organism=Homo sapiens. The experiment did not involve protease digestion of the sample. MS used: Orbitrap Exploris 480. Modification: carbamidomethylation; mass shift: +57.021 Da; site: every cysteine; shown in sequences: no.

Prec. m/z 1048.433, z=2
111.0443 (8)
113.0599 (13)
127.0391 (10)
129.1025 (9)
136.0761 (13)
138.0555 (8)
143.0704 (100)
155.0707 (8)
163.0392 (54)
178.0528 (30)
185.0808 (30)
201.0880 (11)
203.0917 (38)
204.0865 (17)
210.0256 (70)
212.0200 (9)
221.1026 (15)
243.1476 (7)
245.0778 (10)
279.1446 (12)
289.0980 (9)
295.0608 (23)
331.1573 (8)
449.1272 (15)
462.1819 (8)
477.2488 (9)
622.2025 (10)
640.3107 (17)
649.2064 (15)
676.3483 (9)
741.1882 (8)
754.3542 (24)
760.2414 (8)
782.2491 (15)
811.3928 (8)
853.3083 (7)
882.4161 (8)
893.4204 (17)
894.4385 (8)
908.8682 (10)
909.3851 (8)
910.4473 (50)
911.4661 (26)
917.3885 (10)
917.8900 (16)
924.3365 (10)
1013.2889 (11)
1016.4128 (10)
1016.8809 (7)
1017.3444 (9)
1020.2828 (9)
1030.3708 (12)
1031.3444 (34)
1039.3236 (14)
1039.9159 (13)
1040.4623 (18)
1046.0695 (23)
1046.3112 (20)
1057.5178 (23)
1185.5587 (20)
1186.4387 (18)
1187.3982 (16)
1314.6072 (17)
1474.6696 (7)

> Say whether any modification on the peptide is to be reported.
Negative.

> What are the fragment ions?
imm. Y = 136.0761, y2-H2O = 245.0778, internal CCQ = 449.1272, y4 = 462.1819, b4 = 477.2488, y5 = 622.2025, b5 = 640.3107, b6 = 754.3542, y6 = 782.2491, b8-NH3 = 893.4204, b15-NH3 2+ = 908.8682, b8 = 910.4473, b15 2+ = 917.3885, b15 2+ isotope = 917.8900, precursor-NH3 2+ = 1039.9159, b9 = 1057.5178, b10 = 1185.5587, b11 = 1314.6072, b12 = 1474.6696

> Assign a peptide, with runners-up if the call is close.
YANKYNGVFQECCQAED, near certain

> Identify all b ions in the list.
b4, b5, b6, b8, b9, b10, b11, b12 and b15.

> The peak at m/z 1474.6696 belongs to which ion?
That's b12 at m/z 1474.6696, in other words the first 12 residues (YANKYNGVFQEC), charge 1+.

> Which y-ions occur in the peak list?
y4, y5 and y6.

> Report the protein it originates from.
Albumin (ALB, P02769, Bos taurus), residues 180 to 196.